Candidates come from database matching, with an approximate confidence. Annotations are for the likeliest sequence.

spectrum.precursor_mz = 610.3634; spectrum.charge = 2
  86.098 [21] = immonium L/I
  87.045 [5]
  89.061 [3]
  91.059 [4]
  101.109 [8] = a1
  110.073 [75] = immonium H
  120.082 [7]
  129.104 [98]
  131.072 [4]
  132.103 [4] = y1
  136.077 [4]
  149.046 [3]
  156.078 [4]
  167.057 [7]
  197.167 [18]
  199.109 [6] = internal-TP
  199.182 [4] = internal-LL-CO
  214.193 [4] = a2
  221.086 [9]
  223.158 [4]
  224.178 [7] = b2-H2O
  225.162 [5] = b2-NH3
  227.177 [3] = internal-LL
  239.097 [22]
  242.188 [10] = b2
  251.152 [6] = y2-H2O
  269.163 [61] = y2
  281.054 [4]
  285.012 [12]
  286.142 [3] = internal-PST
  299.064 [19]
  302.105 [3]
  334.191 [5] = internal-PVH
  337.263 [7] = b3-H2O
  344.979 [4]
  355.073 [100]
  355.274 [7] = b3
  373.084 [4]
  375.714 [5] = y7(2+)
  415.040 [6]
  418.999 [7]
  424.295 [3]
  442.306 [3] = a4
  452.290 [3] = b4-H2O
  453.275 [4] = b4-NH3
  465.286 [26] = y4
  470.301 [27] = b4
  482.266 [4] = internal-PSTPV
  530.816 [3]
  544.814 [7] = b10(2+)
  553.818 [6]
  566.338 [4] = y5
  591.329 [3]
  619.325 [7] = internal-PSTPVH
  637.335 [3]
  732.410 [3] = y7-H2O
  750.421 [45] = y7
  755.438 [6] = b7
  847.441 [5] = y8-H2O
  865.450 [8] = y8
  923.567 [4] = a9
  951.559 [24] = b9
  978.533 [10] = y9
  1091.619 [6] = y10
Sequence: KLLDPSTPVHI
Confidence: very high, 99%
Mods: none | Calculated monoisotopic mass: 1218.6972 Da | Error: +12.3 ppm | Matched intensity: 54% | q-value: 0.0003 | Precursor neutral mass: 1218.712 Da | Residues the ladder does not order: P5-S6, P8-V9

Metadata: Origin (species): Homo sapiens. The sample: strain: HAP1; material: cultured cells; extract: HLA class I immunopeptides (W6/32 immunoprecipitation). Sample preparation did not include digestion with a protease. Precursors were fragmented using HCD; instrument: Q Exactive HF.